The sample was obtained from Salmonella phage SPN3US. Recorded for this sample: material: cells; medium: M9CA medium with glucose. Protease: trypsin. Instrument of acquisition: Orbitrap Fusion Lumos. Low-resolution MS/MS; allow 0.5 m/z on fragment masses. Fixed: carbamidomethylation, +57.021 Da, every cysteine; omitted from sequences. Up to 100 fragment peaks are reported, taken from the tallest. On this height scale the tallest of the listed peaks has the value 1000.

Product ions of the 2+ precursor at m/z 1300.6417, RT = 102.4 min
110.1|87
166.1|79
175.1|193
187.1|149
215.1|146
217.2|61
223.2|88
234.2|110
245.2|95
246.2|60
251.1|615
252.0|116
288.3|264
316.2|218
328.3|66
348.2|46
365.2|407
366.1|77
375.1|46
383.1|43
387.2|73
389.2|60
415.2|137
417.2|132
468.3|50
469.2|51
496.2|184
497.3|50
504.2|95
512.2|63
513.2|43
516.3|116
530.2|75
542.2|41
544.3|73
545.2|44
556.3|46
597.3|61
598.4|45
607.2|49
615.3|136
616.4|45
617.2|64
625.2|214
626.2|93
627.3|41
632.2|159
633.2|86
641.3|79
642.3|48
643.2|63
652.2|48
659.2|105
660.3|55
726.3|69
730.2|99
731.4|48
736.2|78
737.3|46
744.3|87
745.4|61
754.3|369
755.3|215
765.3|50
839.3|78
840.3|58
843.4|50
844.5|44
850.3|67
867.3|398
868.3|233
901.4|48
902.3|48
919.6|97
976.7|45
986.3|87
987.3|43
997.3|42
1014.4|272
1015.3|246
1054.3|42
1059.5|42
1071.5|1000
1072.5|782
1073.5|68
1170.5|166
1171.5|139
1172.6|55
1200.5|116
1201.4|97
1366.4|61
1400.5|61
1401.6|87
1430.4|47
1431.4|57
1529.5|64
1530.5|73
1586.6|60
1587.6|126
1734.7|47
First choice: LHNMEELFGEVMVPTEEVVEIR - almost certain
Modifications: none
Theoretical neutral mass: 2599.2662 Da
Intensity explained: 52%
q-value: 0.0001
Precursor neutral mass: 2599.269 Da
Order not shown by the fragments: L1-H2, G9-E10, V11-M12, V13-E16
Marked peaks:
| m/z | ion |
|---|---|
| 175.1 | y1 |
| 288.3 | y2 |
| 417.2 | y3 |
| 516.3 | y4 |
| 615.3 | y5 |
| 744.3 | y6 |
| 1170.5 | y10 |
| 251.1 | b2 |
| 365.2 | b3 |
| 496.2 | b4 |
| 625.2 | b5 |
| 754.3 | b6 |
| 867.3 | b7 |
| 1014.4 | b8 |
| 1200.5 | b10 |
| 348.2 | b3-NH3 |
| 607.2 | b5-H2O |
| 736.2 | b6-H2O |
| 850.3 | b7-NH3 |
| 997.3 | b8-NH3 |
| 223.2 | a2 |
| 468.3 | a4 |
| 839.3 | a7 |
| 1071.5 | b9 or y9 |
| 110.1 | immonium H |
| 366.1 | b3 M+1 |
| 497.3 | b4 M+1 |
| 616.4 | y5 M+1 |
| 626.2 | b5 M+1 |
| 755.3 | b6 M+1 |
| 868.3 | b7 M+1 |
| 1171.5 | y10 M+1 |
| 1201.4 | b10 M+1 |